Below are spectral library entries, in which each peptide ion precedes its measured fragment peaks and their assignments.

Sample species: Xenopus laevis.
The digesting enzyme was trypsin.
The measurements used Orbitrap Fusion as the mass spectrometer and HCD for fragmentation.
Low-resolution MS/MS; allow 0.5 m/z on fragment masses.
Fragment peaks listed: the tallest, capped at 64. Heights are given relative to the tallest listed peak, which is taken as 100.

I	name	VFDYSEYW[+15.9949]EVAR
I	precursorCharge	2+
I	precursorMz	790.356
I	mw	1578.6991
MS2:
* 120.2  30.64 = imm F
* 129.2  55.91
* 136.1  59.23 = imm Y
* 169.2  32.03
* 175.1  39.92 = y1
* 197.1  25.39
* 219.1  73.00 = a2
* 229.1  17.54 = b2-H2O or y2-NH3
* 244.2  25.05
* 246.1  19.21 = y2
* 247.1  30.27 = b2
* 251.1  66.21
* 345.2  15.12 = y3
* 362.1  62.60 = b3
* 363.2  15.53 = b3 13C
* 380.2  15.72
* 393.3  38.38
* 398.2  77.20
* 414.2  12.12
* 451.2  12.87
* 471.1  15.00
* 474.3  25.61 = y4
* 477.1  11.93
* 540.3  16.96
* 580.1  11.76
* 582.2  12.40
* 600.4  12.63
* 613.5  13.24
* 630.0  15.42
* 657.5  17.22
* 676.2  29.93 = y5
* 677.4  24.34
* 705.4  22.68
* 706.3  16.61
* 709.3  14.28
* 774.5  15.71
* 825.7  15.52
* 839.4  50.54 = y6
* 840.4  15.94 = y6 13C
* 846.0  21.63
* 866.9  18.77
* 890.0  22.41
* 904.1  13.13
* 924.7  16.70
* 934.8  17.15
* 943.6  15.55
* 968.4  50.88 = y7
* 969.3  26.49 = y7 13C
* 1039.3  13.76
* 1055.4  66.06 = y8
* 1056.4  52.93 = y8 13C
* 1061.1  21.62
* 1091.8  14.07
* 1129.6  11.71
* 1149.8  11.73
* 1182.8  15.49
* 1211.8  12.59
* 1218.5  54.30 = y9
* 1219.5  38.38 = y9 13C
* 1259.9  12.65
* 1316.6  11.71 = b10-H2O or y10-NH3
* 1333.6  100.00 = y10
* 1334.5  78.81
* 1480.6  16.05 = y11
Reliability: fairly high, 90%

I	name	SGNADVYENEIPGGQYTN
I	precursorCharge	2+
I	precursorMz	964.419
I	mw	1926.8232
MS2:
* 129.2  2.91
* 133.1  7.33 = y1
* 136.2  8.42 = imm Y
* 155.1  2.61
* 186.1  3.15
* 217.1  4.17 = y2-NH3
* 229.1  5.35
* 234.2  10.96 = y2
* 237.1  5.22
* 244.1  4.08
* 265.1  7.44
* 312.1  6.05 = b4-H2O
* 340.1  26.61
* 341.1  4.11
* 357.2  3.80
* 382.2  4.79
* 397.2  5.47 = y3
* 427.1  7.68 = b5-H2O
* 428.1  6.81
* 445.2  8.86 = b5
* 458.2  4.70
* 475.2  8.94
* 486.2  7.33
* 503.1  16.93
* 527.2  6.77 = b6-NH3
* 536.3  5.31
* 544.2  10.46 = b6
* 586.4  6.45
* 587.3  7.50
* 604.2  12.07
* 605.2  6.43
* 612.2  3.64
* 621.3  3.59 = y6-H2O
* 635.2  3.74
* 690.4  3.73 = b7-NH3
* 707.3  5.67 = b7
* 718.4  8.21 = y7-H2O
* 719.3  18.53 = y7-NH3
* 720.2  4.19 = y7-NH3 13C
* 736.3  100.00 = y7
* 737.2  35.03 = y7 13C
* 818.4  3.32 = b8-H2O
* 819.4  2.92
* 821.5  2.73
* 833.3  3.33
* 836.3  4.21 = b8
* 849.4  7.35 = y8
* 900.3  3.34
* 933.3  3.05 = b9-NH3
* 934.3  1.79 = b9-NH3 13C
* 950.2  3.61
* 1028.2  2.67
* 1044.3  3.00
* 1061.5  5.33 = b10-H2O
* 1062.3  6.94 = b10-NH3
* 1079.3  17.54 = b10
* 1080.5  8.09 = b10 13C
* 1147.5  3.40
* 1174.5  2.63 = b11-H2O
* 1175.5  7.49 = b11-NH3
* 1176.4  3.24 = b11-NH3 13C
* 1192.5  7.10 = b11
* 1193.5  2.63 = b11 13C
* 1253.4  1.84
Reliability: high, 99%

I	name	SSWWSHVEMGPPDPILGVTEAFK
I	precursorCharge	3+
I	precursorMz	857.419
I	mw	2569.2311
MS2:
* 129.1  37.45 = y1-H2O
* 130.0  24.18
* 155.2  29.79
* 158.9  66.02 = imm W
* 173.1  28.17
* 183.1  60.64 = y3++
* 201.1  19.19
* 211.1  37.45
* 299.0  15.14
* 301.1  19.34
* 310.1  62.06
* 324.1  19.73
* 343.2  17.10 = b3-H2O
* 361.1  15.99 = b3
* 367.1  18.46
* 458.2  26.27
* 491.8  17.13
* 493.3  17.05
* 537.9  34.18 = y10++
* 539.1  18.46
* 557.0  18.98
* 595.4  27.49 = y5 or y11++
* 616.4  17.25
* 634.1  17.60 = b5
* 662.0  22.83
* 692.5  100.00 = y13++
* 694.1  17.50 = y6
* 696.3  18.63
* 751.3  91.50 = y7
* 752.2  50.15 = y7 13C
* 753.3  19.52
* 766.1  20.94
* 771.3  25.76 = b6
* 783.3  16.99
* 847.6  38.09
* 852.0  24.10
* 864.3  93.07 = y8
* 865.4  54.64 = y8 13C
* 870.3  29.30 = b7
* 902.3  16.64
* 924.7  42.75
* 977.6  26.17 = y9
* 981.5  18.97
* 994.8  21.20
* 999.5  65.14 = b8
* 1000.4  30.62 = b8 13C
* 1012.7  17.43 = y19++
* 1047.7  23.05
* 1074.5  78.96 = y10
* 1075.6  83.98
* 1076.5  22.52
* 1130.3  24.69 = b9
* 1131.4  25.68
* 1173.8  29.91
* 1187.3  56.49 = b10
* 1188.4  69.38
* 1189.4  40.92
* 1270.9  18.80
* 1286.7  42.21 = y12
* 1287.7  50.93
* 1288.9  15.42
* 1384.5  16.63
* 1496.5  17.16 = b13
* 1497.5  24.46
Reliability: high, 99%

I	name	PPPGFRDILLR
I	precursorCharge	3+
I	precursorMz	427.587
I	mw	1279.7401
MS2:
* 126.0  6.05
* 155.1  2.00
* 158.1  2.14 = y1-NH3
* 167.1  3.69 = a2
* 175.1  21.09 = y1
* 195.1  2.15 = b2
* 227.2  1.05
* 271.1  2.82 = y2-NH3
* 287.2  2.17
* 288.2  3.32 = y2
* 362.9  7.50
* 366.9  1.07
* 371.0  1.11
* 384.3  3.18
* 386.4  1.63
* 395.3  11.82 = y10+++
* 400.3  1.78
* 401.2  3.48 = y3
* 458.1  1.96
* 495.4  13.68 = y8++
* 514.3  12.65 = y4
* 543.9  100.00 = y9++
* 544.8  16.55
* 583.6  11.17 = y10-H2O++
* 592.5  57.71 = y10++
* 593.3  11.89
* 629.4  4.03 = y5
* 630.3  2.06 = y5 13C
* 669.3  1.28
* 670.3  2.89
* 671.2  1.85
* 686.3  2.69
* 768.4  1.53
* 771.4  1.21
* 782.4  1.12
* 783.3  1.14
* 799.3  4.39
* 800.4  2.57
* 879.4  1.12
* 884.4  2.30
* 885.4  1.27
* 896.4  1.71
* 912.4  4.31
* 913.5  2.52
* 930.4  3.42
* 972.4  5.87
* 973.4  3.56
* 981.4  2.76
* 1009.4  2.28
* 1010.5  1.71
* 1026.5  1.29
* 1027.4  1.74
* 1069.4  5.17
* 1070.5  2.80
Reliability: high, 99%